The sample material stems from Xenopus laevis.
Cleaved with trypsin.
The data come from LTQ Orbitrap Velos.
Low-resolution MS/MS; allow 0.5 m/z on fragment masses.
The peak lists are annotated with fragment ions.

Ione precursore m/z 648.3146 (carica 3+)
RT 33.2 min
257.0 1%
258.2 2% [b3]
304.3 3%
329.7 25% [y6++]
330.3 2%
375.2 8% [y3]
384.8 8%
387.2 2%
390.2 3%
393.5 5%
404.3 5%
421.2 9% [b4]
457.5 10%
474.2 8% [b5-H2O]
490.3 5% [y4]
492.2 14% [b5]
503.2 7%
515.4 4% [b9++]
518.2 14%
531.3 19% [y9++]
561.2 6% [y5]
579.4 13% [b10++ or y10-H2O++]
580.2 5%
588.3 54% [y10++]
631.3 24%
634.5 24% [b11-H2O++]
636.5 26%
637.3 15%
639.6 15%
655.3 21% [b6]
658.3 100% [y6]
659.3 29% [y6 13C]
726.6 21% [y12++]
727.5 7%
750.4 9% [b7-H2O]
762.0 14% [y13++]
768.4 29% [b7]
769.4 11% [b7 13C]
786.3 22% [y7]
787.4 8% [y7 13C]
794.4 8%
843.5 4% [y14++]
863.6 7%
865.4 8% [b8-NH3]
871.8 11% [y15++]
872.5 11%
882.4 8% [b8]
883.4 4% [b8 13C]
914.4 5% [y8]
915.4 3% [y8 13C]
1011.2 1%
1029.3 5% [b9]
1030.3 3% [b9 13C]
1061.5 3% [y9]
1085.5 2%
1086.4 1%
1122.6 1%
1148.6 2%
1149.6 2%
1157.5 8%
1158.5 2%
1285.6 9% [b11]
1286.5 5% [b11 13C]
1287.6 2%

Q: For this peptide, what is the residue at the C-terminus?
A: Arginine [R].

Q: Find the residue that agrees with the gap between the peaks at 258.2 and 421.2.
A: Delta = 163.0; match: tyrosine (Y) (residue mass 163.1).

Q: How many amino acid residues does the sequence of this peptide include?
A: 17 residues long.

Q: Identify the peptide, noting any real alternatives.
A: {"SLGYAYINFQQPADAER": "99%"}

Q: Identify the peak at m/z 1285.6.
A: What appears at m/z 1285.6 is b11, namely the first 11 residues (SLGYAYINFQQ), charge 1+.

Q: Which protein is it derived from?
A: Embryonic polyadenylate-binding protein B (epabp-b, Q6GR16), residues 51 to 67 (shared; other genes: 1).